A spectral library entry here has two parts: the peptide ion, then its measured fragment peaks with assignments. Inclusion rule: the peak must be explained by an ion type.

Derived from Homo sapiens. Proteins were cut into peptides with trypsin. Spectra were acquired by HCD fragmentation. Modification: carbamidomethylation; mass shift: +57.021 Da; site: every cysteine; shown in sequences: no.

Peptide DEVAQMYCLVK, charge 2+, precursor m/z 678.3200
101.072	13	imm Q
102.056	11	imm E
104.053	9	imm M
129.102	27	y1-H2O
130.086	17	y1-NH3
136.076	67	imm Y
147.113	27	y1
217.082	35	a2
245.077	100	b2
344.147	21	b3
813.397	8	y6
941.454	10	y7
1012.483	37	y8
Conf.: very strong, 99%

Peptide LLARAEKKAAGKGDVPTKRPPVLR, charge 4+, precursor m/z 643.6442
175.119	43	y1
199.181	8	a2
455.796	15	b8²⁺
482.314	11	b9-H2O²⁺
488.298	7	y13³⁺
491.312	11	b9²⁺
526.833	25	b10²⁺
530.990	8	y15³⁺
532.331	10	y9²⁺
554.664	27	y16³⁺
581.378	10	y5
581.872	100	y10²⁺
597.369	9	y17³⁺
619.387	34	b12²⁺
639.145	7	prec-H2O⁴⁺
639.393	35	y11²⁺
654.397	9	b6
667.893	53	y12²⁺
705.410	49	b14²⁺
760.458	43	y14²⁺
782.486	15	b7
795.981	34	y15²⁺
831.495	28	y16²⁺
Conf.: very strong, 99%

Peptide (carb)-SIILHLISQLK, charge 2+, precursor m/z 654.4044
129.102	24	y1-H2O
130.086	17	y1-NH3
147.112	31	y1
173.129	17	int(IS-CO)
199.180	11	int(II-CO)
201.123	16	int(IS)
223.154	10	int(LH-CO)
226.118	86	b2-H2O
227.175	11	int(II)
244.128	73	b2
251.149	20	int(LH)
260.196	16	y2
314.207	6	int(LIS)
329.217	17	a3
357.212	80	b3
364.232	25	int(ILH)
419.759	32	y7²⁺
470.296	16	b4
475.288	38	y4
476.299	31	y8²⁺
477.316	14	int(IILH)
532.843	20	y9²⁺
588.370	48	y5
607.352	29	b5
701.453	63	y6
720.440	25	b6
833.519	18	b7
838.511	100	y7
920.555	10	b8
951.598	62	y8
1048.603	5	b9
1064.683	26	y9
Conf.: very strong, 99%